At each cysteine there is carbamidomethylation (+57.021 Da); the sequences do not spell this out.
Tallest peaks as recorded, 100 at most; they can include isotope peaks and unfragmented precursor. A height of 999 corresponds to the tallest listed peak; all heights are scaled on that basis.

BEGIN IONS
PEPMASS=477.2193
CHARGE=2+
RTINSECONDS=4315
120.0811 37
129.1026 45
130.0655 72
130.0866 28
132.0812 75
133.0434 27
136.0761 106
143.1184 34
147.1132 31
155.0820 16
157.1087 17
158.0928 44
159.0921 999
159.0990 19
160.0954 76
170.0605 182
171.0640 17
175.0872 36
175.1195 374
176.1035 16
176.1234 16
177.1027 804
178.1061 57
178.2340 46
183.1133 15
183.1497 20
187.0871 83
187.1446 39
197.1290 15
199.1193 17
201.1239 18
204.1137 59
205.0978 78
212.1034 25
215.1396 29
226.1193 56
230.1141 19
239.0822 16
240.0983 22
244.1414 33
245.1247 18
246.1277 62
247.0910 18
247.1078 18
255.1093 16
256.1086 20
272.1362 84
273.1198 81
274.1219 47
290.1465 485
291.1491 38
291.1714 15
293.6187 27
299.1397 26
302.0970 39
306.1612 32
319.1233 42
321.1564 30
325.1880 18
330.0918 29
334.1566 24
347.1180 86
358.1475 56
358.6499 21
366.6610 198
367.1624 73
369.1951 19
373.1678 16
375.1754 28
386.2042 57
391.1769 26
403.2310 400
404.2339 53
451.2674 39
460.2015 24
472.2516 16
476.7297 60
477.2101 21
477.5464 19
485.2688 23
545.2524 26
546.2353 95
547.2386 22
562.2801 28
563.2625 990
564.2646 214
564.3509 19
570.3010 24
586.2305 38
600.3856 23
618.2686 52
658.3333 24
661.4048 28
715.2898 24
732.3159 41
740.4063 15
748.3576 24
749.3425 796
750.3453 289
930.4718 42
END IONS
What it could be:
  GFWCLN[+0.9840]R (0.99)
PTMs: deamidation on N6
Bonds covered: 5 of 6
Explained peaks:
| m/z | ion |
|---|---|
| 120.0811 | imm F |
| 133.0434 | imm C(cam) |
| 157.1087 | y1-H2O |
| 158.0928 | y1-NH3 |
| 159.0921 | imm W |
| 160.0954 | imm W 13C |
| 175.1195 | y1 |
| 176.1234 | y1 13C |
| 177.1027 | a2 |
| 178.1061 | a2 13C |
| 187.0871 | b2-H2O |
| 205.0978 | b2 |
| 246.1277 | int. CL-CO |
| 272.1362 | y2-H2O |
| 273.1198 | y2-NH3 |
| 274.1219 | int. CL |
| 290.1465 | y2 |
| 291.1491 | y2 13C |
| 306.1612 | int. FW-CO |
| 319.1233 | int. WC-CO |
| 334.1566 | int. FW |
| 347.1180 | int. WC |
| 366.6610 | y5-NH3++ |
| 367.1624 | y5-NH3++ 13C |
| 373.1678 | b3-H2O |
| 375.1754 | y5++ |
| 386.2042 | y3-NH3 |
| 391.1769 | b3 |
| 403.2310 | y3 |
| 404.2339 | y3 13C |
| 460.2015 | int. WCL |
| 545.2524 | y4-H2O |
| 546.2353 | y4-NH3 |
| 547.2386 | y4-NH3 13C |
| 563.2625 | y4 |
| 564.2646 | y4 13C |
| 732.3159 | y5-NH3 |
| 749.3425 | y5 |
| 750.3453 | y5 13C |

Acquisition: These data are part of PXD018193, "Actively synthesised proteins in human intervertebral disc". The sample originates from Homo sapiens. Sample conditions: material: nucleus pulposus; treatment: ex vivo explant culture with heavy arginine and lysine in hypoxia (1% oxygen); time: 7 days; medium: arginine- and lysine-free alpha-MEM with 10% dialysed FBS, Arg6 and Lys4. Peptides were generated by digestion with trypsin. For these measurements the instrument was Orbitrap Fusion Lumos and fragmentation was done by HCD.